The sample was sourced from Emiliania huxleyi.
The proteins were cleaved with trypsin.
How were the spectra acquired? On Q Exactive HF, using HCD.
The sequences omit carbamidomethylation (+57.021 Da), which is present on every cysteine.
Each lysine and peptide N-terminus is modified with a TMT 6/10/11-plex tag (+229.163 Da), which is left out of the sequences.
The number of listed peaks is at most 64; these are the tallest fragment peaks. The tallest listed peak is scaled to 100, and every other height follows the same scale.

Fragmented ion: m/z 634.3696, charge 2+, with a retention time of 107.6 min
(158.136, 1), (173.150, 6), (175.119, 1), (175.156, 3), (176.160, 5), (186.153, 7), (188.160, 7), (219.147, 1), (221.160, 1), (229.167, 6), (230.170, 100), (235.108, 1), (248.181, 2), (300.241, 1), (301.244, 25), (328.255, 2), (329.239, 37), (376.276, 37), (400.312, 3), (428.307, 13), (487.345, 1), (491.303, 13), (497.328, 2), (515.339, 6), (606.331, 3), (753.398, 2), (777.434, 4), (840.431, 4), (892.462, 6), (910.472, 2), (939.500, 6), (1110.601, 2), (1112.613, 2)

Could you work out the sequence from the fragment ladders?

For precursor m/z 634.3696 and charge 2+: neutral mass 1266.725 Da.

The y ions, taken from the C-terminus, build up from water plus a proton (19.018):
y1 376.276: +357.258 = K(+229.16)
y2 491.303: +115.027 = D
y3 606.331: +115.028 = D
y4 753.398: +147.067 = F
y5 840.431: +87.033 = S
y6 939.500: +99.069 = V
Taking the last y ion from MH+ leaves 328.23 = V with the terminal +229.16

b series, reading in from the N-terminus, initial value a proton (1.007):
b1 329.239: +328.232 = V with the terminal +229.16
b2 428.307: +99.068 = V
b3 515.339: +87.032 = S
b5 777.434: +262.095 = a gap (could be D + F, or M + M, in either order)
b6 892.462: +115.028 = D
MH+ - H2O - last b ion: 357.26 = K(+229.16)

This spectrum was matched to VVSFDDK, which has a computed mass of 1266.723 Da.

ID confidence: confident, 99%
Annotated peaks: 376.276: y1 | 491.303: y2 | 606.331: y3 | 753.398: y4 | 840.431: y5 | 939.500: y6 | 329.239: b1 | 428.307: b2 | 515.339: b3 | 777.434: b5 | 892.462: b6 | 497.328: b3-H2O | 301.244: a1 | 400.312: a2 | 487.345: a3 | 235.108: internal SF | 230.170: cleaved tag